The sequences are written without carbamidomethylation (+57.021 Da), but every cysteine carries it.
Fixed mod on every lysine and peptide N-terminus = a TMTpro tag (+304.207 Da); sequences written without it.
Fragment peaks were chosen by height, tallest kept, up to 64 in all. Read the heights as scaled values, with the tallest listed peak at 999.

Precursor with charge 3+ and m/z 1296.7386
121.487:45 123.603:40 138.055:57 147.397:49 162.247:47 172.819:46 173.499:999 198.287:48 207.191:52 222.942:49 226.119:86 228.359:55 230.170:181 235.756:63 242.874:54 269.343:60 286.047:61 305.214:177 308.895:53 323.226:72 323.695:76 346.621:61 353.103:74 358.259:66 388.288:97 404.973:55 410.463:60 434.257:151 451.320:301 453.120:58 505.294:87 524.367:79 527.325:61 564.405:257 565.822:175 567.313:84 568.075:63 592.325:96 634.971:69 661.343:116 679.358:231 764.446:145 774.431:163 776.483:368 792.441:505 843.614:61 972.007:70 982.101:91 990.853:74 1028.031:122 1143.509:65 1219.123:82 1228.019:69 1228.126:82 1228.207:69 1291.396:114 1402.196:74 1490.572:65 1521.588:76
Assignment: EASSLPQLVEMIADHQIETGLLKPDLK
Est. probability: 90%
Modifications: only the fixed ones; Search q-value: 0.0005; Source protein: Electrogenic sodium bicarbonate cotransporter 1 (Slc4a4, Q9JI66); Location: 175-201; Organism: Rattus norvegicus; Stretches of unproven order: P6-H15, Q16-K23, P24-D25
Annotated peaks:
121.487 45 none
123.603 40 none
138.055 57 none
147.397 49 none
162.247 47 none
172.819 46 none
173.499 999 none
198.287 48 none
207.191 52 none
222.942 49 none
226.119 86 none
228.359 55 none
230.170 181 none
235.756 63 none
242.874 54 none
269.343 60 none
286.047 61 none
305.214 177 whole tag
308.895 53 none
323.226 72 none
323.695 76 none
346.621 61 none
353.103 74 none
358.259 66 none
388.288 97 none
404.973 55 none
410.463 60 none
434.257 151 b(1)
451.320 301 y(1)
453.120 58 none
505.294 87 b(2)
524.367 79 none
527.325 61 none
564.405 257 y(2)
565.822 175 none
567.313 84 PQLVE internal
568.075 63 none
592.325 96 b(3)
634.971 69 none
661.343 116 b(4)-H2O
679.358 231 b(4)
764.446 145 a(5)
774.431 163 b(5)-H2O
776.483 368 y(4)
792.441 505 b(5)
843.614 61 none
972.007 70 none
982.101 91 y(12)(2+)
990.853 74 none
1028.031 122 none
1143.509 65 none
1219.123 82 b(20)-NH3(2+)
1228.019 69 none
1228.126 82 none
1228.207 69 none
1291.396 114 none
1402.196 74 none
1490.572 65 none
1521.588 76 none

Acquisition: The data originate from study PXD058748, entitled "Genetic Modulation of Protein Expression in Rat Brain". The sample under study is from Rattus norvegicus. The sample: material: whole brain. The peptides result from digestion with trypsin. Instrument used: Orbitrap Fusion. Fragmentation used: HCD.